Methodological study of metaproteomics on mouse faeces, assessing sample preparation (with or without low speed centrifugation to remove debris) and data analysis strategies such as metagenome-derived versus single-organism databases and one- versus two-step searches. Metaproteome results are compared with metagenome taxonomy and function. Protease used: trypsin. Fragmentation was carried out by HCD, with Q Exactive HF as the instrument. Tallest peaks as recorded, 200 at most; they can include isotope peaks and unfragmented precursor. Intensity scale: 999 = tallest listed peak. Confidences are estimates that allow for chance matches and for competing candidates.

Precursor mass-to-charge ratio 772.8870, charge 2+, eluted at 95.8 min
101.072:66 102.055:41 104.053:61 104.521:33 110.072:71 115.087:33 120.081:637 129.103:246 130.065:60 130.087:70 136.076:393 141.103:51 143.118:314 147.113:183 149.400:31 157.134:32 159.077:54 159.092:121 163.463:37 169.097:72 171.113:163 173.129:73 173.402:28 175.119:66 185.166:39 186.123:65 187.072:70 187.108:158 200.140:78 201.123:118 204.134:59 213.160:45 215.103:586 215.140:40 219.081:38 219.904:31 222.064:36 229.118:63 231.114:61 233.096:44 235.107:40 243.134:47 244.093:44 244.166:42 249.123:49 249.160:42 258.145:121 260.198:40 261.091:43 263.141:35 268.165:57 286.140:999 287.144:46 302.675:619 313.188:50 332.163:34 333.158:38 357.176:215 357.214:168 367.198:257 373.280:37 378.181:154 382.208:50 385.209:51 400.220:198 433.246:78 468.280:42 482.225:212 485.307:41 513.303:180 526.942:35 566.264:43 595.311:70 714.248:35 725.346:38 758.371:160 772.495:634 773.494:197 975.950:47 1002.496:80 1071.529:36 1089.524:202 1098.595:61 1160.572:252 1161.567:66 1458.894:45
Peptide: VDAVASMLYLDYGK [0.99]
Chemical formula: C70H109N15O22S
Calculated mass: 1543.7592 Da
Share of listed intensity explained: 53%
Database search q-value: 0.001
Neutral mass: 1543.759 Da
Fragment matches:
m/z 286.140: b3
m/z 215.103: b2
m/z 136.076: Y immonium
m/z 143.118: int AV-CO
m/z 367.198: y3
m/z 1160.572: y10
m/z 129.103: y1-H2O
m/z 357.176: int DAVA
m/z 482.225: y4
m/z 1089.524: y9
m/z 147.113: y1
m/z 357.214: a4
m/z 171.113: int AV
m/z 758.371: y6
m/z 187.108: a2
m/z 258.145: a3
m/z 201.123: int LD-CO
m/z 1002.496: y8
m/z 595.311: y5
m/z 187.072: int DA
m/z 130.087: y1-NH3
m/z 1161.567: y10 13C
m/z 186.123: y2-H2O
m/z 229.118: int LD
m/z 104.053: M immonium
m/z 204.134: y2
m/z 159.077: int AS
m/z 385.209: b4
m/z 287.144: b3 13C
m/z 219.081: int SM
m/z 332.163: int SML